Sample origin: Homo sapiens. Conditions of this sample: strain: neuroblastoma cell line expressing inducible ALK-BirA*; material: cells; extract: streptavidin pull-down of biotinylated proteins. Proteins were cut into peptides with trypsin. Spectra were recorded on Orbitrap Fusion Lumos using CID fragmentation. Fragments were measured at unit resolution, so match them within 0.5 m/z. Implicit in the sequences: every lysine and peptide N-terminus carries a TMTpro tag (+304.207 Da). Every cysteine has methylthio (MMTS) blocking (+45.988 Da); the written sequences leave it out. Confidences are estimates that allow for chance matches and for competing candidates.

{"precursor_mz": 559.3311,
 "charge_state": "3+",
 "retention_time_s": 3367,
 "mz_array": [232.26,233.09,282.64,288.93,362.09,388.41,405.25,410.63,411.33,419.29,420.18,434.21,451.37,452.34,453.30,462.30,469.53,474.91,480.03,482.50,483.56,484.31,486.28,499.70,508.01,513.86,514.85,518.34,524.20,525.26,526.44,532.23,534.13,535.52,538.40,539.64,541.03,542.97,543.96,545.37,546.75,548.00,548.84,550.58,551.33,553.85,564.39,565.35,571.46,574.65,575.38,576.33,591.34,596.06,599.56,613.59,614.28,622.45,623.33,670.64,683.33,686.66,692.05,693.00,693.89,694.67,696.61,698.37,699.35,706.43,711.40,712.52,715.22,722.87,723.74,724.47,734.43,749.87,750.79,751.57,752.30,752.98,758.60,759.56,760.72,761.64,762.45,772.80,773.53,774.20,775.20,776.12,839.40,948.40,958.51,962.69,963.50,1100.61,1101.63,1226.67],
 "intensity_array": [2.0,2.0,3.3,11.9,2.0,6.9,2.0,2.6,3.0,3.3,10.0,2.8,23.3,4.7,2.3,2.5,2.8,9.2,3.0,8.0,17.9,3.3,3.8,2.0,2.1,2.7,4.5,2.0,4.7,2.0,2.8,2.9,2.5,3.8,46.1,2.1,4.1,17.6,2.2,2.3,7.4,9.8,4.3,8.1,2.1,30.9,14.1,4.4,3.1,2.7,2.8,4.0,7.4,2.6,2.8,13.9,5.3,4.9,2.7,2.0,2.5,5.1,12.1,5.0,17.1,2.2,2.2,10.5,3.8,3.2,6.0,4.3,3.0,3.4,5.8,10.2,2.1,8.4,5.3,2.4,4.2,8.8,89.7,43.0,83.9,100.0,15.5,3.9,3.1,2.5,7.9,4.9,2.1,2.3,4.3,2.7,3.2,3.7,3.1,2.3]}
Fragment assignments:
m/z 288.93: b2^2
m/z 420.18: y4^2
m/z 451.37: y1
m/z 452.34: y1 13C
m/z 483.56: b5^2
m/z 548.00: b6-H2O^2
m/z 550.58: y6^2
m/z 564.39: y2
m/z 565.35: y2 13C
m/z 576.33: b2
m/z 613.59: b7^2
m/z 711.40: y3
m/z 1100.61: y6
m/z 1101.63: y6 13C
Potential peptides:
* RDFNQFIK 98%
PTMs: only the fixed ones | Theoretical neutral mass: 1674.9703 Da | Mass error: +0.7 ppm | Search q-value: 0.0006 | Precursor neutral mass: 1674.971 Da | Residues the ladder does not order: R1-D2, F3-N4